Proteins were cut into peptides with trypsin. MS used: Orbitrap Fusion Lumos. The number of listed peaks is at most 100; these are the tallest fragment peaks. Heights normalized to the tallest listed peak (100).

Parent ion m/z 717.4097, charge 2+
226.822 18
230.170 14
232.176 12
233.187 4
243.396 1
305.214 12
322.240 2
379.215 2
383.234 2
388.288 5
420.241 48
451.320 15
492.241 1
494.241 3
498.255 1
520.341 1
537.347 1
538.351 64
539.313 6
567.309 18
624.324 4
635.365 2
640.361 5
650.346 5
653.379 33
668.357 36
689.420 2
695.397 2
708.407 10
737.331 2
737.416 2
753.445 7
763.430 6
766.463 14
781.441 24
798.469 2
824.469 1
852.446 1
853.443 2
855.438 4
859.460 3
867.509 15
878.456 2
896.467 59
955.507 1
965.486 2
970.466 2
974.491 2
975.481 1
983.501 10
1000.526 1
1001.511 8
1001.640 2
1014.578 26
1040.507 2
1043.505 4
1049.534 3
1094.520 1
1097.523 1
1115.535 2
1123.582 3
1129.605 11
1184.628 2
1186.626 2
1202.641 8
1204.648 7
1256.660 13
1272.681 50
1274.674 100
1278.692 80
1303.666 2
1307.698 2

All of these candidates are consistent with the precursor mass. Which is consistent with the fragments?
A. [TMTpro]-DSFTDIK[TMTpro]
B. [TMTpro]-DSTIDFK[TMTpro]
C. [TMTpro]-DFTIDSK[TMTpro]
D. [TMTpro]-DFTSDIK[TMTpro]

Chosen: C ([TMTpro]-DFTIDSK[TMTpro]).

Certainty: 0.99
Fragment matches:
451.320,y1 +K[TMTpro]
538.351,y2 +S
653.379,y3 +D
766.463,y4 +I
867.509,y5 +T
1014.578,y6 +F
420.241,b1 +[TMTpro]-D
567.309,b2 +F
668.357,b3 +T
781.441,b4 +I
896.467,b5 +D
983.501,b6 +S
520.341,y2-H2O
635.365,y3-H2O
650.346,b3-H2O
763.430,b4-H2O
878.456,b5-H2O
965.486,b6-H2O
539.313,a2
640.361,a3
753.445,a4
955.507,a6
708.407,precursor-H2O++
305.214,intact tag